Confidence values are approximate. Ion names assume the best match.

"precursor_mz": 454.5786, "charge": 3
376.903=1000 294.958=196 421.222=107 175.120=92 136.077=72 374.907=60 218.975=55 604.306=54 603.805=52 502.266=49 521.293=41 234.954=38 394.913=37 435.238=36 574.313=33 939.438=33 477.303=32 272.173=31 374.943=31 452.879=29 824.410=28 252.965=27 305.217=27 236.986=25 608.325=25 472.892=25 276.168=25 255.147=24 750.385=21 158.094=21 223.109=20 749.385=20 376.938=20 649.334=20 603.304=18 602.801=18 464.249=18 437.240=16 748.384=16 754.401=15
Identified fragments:
| m/z | ion |
|---|---|
| 175.120 | y1 |
| 272.173 | y2 |
| 435.238 | y3 |
| 754.401 | y5 |
| 421.222 | y6(2+) |
| 521.293 | b2 |
| 608.325 | b3 |
| 464.249 | b5(2+) |
| 158.094 | y1-NH3 |
| 255.147 | y2-NH3 |
| 574.313 | y4-NH3 |
| 824.410 | y6-NH3 |
| 939.438 | y7-NH3 |
| 136.077 | immonium Y |
| 305.217 | intact tag |
Peptide candidates:
1. (+304.21)-TDSYRYPR (confidence 99%)
Mass error: +5.8 ppm
Share of listed intensity explained: 24%
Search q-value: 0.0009
Precursor neutral mass: 1360.714 Da
Residues whose order the peaks leave open: T1-D2, Y4-R5

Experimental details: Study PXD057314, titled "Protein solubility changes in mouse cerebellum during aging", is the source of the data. Organism: Mus musculus. Recorded for this sample: run type: fraction series; material: cerebellum; fraction: 54. Enzyme: trypsin. Fragmentation by HCD; spectra measured on Orbitrap Exploris 480.